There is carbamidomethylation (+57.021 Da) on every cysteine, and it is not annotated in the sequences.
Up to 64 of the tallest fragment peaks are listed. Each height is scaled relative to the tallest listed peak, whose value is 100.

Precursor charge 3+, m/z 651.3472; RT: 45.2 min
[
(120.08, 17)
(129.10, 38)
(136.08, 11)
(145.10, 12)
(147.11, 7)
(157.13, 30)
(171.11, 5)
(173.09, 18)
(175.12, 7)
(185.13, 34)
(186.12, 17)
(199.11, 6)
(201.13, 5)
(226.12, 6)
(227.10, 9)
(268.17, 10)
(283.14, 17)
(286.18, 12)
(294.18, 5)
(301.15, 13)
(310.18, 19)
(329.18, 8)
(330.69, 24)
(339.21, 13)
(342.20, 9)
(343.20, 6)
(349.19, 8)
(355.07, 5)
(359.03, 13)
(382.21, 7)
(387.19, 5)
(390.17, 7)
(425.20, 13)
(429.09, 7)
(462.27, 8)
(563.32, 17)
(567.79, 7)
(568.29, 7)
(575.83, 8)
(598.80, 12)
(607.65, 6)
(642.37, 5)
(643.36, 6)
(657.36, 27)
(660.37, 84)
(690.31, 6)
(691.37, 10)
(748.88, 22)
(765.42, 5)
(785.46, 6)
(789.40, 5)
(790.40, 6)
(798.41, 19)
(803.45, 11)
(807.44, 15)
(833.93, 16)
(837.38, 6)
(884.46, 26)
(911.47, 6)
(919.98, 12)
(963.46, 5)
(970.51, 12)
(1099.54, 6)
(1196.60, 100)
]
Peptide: IATAVDGKPEYFPTISSR
P(correct): 0.99
Elemental formula: C88H138N22O28; Theoretical neutral mass: 1951.0051 Da; Precursor mass error: +7.5 ppm; Matched intensity: 70%; Cleavages seen: 15 of 17; Order not fixed by the main ion series: G7-K8
Identified fragments:
1196.60: y10
660.37: y6
185.13: b2
157.13: a2
884.46: y16^2+
330.69: y6^2+
748.88: y13^2+
798.41: y14^2+
173.09: internal AT
186.12: internal GK
120.08: immonium F
563.32: y5
833.93: y15^2+
807.44: y7
301.15: internal DGK
339.21: b4-H2O
598.80: y10^2+
919.98: y17^2+
145.10: internal AT-CO
286.18: b3
970.51: y8
136.08: immonium Y
268.17: b3-H2O
691.37: y12^2+
227.10: internal PE
462.27: y4
349.19: y3
390.17: internal PEY
175.12: y1
343.20: internal ATAV
199.11: internal PT
1099.54: y9
911.47: y17-NH3^2+
171.11: internal AV
387.19: internal TAVD
201.13: internal IS

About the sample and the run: Biological source: Homo sapiens. The technique used to fragment the peptides was HCD.